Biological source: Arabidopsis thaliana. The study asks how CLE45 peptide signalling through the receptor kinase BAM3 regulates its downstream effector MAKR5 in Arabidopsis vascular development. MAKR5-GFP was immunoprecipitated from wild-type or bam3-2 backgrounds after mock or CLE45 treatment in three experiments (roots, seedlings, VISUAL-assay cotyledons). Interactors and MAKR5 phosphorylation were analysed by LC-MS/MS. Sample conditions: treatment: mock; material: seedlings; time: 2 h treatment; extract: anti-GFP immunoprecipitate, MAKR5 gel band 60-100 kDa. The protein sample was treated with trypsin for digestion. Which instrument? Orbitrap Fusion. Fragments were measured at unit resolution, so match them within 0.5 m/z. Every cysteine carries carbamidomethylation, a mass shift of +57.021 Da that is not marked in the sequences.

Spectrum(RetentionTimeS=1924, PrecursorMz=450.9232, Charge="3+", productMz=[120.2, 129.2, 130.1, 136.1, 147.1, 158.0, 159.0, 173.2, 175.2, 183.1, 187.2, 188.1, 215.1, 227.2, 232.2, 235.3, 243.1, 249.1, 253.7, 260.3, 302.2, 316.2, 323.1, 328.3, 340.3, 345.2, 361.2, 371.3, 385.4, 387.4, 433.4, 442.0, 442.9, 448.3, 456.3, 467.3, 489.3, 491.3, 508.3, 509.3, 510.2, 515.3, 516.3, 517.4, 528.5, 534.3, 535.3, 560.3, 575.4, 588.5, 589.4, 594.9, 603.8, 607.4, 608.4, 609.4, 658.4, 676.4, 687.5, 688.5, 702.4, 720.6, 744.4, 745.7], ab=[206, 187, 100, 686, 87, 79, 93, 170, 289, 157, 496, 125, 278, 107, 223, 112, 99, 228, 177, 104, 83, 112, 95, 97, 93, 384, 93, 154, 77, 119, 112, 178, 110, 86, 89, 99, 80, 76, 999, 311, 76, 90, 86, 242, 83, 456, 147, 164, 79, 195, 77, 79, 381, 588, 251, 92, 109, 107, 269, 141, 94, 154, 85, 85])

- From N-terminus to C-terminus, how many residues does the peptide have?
  The peptide has 11 residues.

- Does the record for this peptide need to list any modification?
  No, none.

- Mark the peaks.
  136.1: imm Y, 175.2: y1, 215.1: y2-NH3 or a2, 232.2: y2, 316.2: b5^2, 328.3: y3-NH3, 345.2: y3, 371.3: b3, 508.3: y4, 509.3: y4 M+1, 534.3: b4, 535.3: b4 M+1, 560.3: b9^2, 607.4: y5, 608.4: y5 M+1, 744.4: b6

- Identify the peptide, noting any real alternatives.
  NKQYPLVYLGR
Probability correct: 99%

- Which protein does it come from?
  Subtilisin-like protease SBT1.3 (SBT1.3, Q9FLI4), residues 383 to 393; number of other genes with the same peptide: 2.

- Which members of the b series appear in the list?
  b3, b4, b5, b6 and b9.